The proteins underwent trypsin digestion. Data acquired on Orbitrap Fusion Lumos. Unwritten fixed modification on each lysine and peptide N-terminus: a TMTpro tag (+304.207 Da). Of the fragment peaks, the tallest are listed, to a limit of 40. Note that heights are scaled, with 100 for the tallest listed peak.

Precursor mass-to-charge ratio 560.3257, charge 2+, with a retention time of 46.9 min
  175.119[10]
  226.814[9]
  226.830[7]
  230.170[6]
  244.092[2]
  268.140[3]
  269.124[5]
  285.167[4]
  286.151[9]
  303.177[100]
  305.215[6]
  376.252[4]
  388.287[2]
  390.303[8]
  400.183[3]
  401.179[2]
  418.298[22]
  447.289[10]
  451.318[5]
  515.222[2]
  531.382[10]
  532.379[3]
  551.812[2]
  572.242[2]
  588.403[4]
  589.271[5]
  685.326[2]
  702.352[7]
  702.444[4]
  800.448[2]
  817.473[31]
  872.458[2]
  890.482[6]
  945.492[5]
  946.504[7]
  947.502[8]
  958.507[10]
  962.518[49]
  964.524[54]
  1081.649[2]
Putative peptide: LLGNDQR
Confidence in the match: 0.99
Modified residues: only the fixed ones; Formula: C41[13C]7H83N13[15N]2O15; Calculated monoisotopic mass: 1118.6369 Da; Precursor error: -0.0 ppm; Share of listed intensity explained: 55%; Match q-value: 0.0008
What each peak is:
175.119,y1
244.092,int. DQ
285.167,y2-H2O
286.151,y2-NH3
303.177,y2
305.215,tag ion
390.303,a1
400.183,int. LGND
401.179,y3-NH3
418.298,b1
515.222,y4-NH3
531.382,b2
551.812,precursor-NH3^2
572.242,y5-NH3
588.403,b3
589.271,y5
685.326,y6-NH3
702.352,y6
702.444,b4
800.448,b5-NH3
817.473,b5